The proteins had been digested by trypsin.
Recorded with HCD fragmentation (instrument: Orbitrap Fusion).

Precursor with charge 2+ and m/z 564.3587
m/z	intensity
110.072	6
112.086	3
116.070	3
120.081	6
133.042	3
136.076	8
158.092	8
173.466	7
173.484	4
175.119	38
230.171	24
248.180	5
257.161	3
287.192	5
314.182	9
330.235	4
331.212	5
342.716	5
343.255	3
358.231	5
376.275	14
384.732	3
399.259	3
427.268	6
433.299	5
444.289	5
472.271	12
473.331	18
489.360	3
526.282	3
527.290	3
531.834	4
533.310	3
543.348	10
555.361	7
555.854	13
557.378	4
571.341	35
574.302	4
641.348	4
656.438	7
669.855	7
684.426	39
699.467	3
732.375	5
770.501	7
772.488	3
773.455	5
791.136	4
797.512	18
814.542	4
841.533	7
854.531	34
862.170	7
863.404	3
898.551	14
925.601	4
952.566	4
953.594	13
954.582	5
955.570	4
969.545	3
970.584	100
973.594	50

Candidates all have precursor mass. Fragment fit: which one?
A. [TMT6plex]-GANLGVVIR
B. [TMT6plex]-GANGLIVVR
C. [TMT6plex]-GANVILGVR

Answer: C, [TMT6plex]-GANVILGVR. For the b and y ions, the match counts are 8 for A, 9 for B and 15 for C.

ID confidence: 0.99
Interpreted peaks: 175.119 (y1); 331.212 (y3); 444.289 (y4); 557.378 (y5); 656.438 (y6); 770.501 (y7); 841.533 (y8); 287.192 (b1); 358.231 (b2); 472.271 (b3); 571.341 (b4); 684.426 (b5); 797.512 (b6); 854.531 (b7); 953.594 (b8); 158.092 (y1-17); 257.161 (y2-17); 314.182 (y3-17); 427.268 (y4-17); 330.235 (a2); 543.348 (a4); 925.601 (a8); 555.361 (p-18(2+)); 555.854 (p-17(2+)); 112.086 (imm. R-17); 230.171 (intact tag)